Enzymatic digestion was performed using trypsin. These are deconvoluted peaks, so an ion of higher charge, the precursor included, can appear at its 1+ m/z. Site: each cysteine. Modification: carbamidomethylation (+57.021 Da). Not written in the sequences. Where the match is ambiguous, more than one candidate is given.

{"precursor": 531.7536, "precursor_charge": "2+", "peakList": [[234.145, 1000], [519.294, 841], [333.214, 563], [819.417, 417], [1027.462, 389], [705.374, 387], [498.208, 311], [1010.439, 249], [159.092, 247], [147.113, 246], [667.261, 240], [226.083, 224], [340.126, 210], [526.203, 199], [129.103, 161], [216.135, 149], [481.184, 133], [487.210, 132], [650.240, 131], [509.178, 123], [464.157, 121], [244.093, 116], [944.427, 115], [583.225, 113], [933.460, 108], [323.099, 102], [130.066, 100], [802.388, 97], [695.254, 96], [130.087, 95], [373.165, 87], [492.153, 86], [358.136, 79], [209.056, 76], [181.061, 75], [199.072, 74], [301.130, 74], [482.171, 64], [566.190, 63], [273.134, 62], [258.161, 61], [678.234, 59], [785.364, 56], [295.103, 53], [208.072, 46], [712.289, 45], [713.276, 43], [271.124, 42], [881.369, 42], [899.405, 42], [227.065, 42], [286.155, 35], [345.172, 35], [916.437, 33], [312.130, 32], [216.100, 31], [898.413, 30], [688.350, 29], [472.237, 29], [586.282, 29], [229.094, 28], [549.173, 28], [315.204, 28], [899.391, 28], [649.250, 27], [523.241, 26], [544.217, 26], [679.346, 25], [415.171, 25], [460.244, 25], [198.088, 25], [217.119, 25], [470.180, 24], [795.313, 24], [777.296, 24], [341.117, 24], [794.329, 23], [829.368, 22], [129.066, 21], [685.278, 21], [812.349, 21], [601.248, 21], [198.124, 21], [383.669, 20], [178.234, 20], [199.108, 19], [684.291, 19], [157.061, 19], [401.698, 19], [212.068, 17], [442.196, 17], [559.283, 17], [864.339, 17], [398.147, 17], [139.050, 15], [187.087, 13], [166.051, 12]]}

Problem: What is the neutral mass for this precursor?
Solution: It is 1061.493 Da, since (m/z − 1.00728) × 2 gives that value.

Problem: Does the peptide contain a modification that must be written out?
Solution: No.

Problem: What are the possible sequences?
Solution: ENNWWVSK (almost certain, 99%)

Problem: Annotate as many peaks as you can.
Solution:
y1-H2O	129.103
y1-NH3	130.087
y1	147.113
immonium W	159.092
a2	216.100
y2-H2O	216.135
y2-NH3	217.119
b2-H2O	226.083
b2-NH3	227.065
internal NN	229.094
y2	234.145
b2	244.093
internal WV-CO	258.161
internal NW-CO	273.134
internal WV	286.155
internal NW	301.130
y3-H2O	315.204
y3	333.214
b3-H2O	340.126
internal WW-CO	345.172
b3	358.136
internal WW	373.165
y6-NH3 2+	401.698
internal NNW	415.171
internal WWV	472.237
internal NWW	487.210
y4	519.294
parent-NH3 2+	523.241
b4-H2O	526.203
b4	544.217
internal NWWV	586.282
y5-NH3	688.350
y5	705.374
b5-H2O	712.289
b5-NH3	713.276
y6-NH3	802.388
y6	819.417
b6	829.368
y7-NH3	916.437
y7	933.460

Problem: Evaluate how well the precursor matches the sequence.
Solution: Referenced to the computed m/z of 531.7538, the error is -0.4 ppm.

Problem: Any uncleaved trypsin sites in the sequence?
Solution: Count: 0.

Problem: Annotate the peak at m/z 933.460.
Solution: The peak at m/z 933.460 belongs to y7, i.e. the last 7 residues (NNWWVSK), charge 1+.

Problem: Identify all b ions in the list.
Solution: b2, b3, b4 and b6.